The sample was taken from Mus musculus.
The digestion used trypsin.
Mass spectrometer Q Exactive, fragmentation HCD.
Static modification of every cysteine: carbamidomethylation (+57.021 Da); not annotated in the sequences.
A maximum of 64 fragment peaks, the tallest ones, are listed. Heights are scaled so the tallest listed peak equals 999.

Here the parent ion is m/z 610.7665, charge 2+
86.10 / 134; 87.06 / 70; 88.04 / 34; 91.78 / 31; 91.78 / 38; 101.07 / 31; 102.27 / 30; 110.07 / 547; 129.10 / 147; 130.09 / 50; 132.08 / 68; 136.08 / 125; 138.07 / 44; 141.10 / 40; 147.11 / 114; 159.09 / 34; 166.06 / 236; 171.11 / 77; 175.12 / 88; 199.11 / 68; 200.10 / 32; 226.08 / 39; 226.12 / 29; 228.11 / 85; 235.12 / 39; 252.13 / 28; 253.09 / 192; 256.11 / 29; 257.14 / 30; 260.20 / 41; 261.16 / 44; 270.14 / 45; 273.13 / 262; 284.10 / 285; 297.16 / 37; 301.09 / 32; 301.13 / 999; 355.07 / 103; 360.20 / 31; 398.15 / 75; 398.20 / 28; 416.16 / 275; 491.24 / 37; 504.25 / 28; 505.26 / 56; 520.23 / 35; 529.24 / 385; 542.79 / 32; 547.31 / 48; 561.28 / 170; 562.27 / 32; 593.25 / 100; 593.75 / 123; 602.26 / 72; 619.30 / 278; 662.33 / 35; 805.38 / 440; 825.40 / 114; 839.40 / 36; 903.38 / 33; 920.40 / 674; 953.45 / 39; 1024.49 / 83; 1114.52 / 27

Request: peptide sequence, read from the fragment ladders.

From precursor m/z 610.7665 and charge 2+, the neutral mass comes to 1219.518 Da.

y series (read from the C-terminus; start 19.018, water plus a proton):
y1 175.12: +156.10 = R
y3 360.20: +185.08 = a gap consistent with A + N, or G + Q
y4 491.24: +131.04 = M
y5 562.27: +71.03 = A
y6 619.30: +57.03 = G
y7 805.38: +186.08 = W
y8 920.40: +115.02 = D
Whole peptide (MH+) minus the last y ion: 300.13 = a gap consistent with H + Y, or N + W

Series: b; read from: N-terminus; start: a proton (1.007):
b2 301.13: +300.12 = a gap consistent with H + Y, or N + W
b3 416.16: +115.03 = D

That gives {300.12}DWGAM{185.08}R; these steps do not settle the rest.

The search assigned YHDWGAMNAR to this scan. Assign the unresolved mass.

- YH: calculated 300.122, observed 300.12
- NA: calculated 185.080, observed 185.08
Its calculated mass is 1219.519 Da, and the precursor gives 1219.518.

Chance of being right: 0.99
Explained peaks: 301.13 b2 | 920.40 y8 | 110.07 immonium H | 805.38 y7 | 529.24 y9²⁺ | 619.30 y6 | 416.16 b3 | 273.13 a2 | 253.09 int. HD | 136.08 immonium Y | 175.12 y1 | 398.15 b3-H2O | 87.06 immonium N | 491.24 y4 | 520.23 y9-H2O²⁺ | 88.04 immonium D | 159.09 immonium W | 903.38 y8-NH3 | 562.27 y5 | 360.20 y3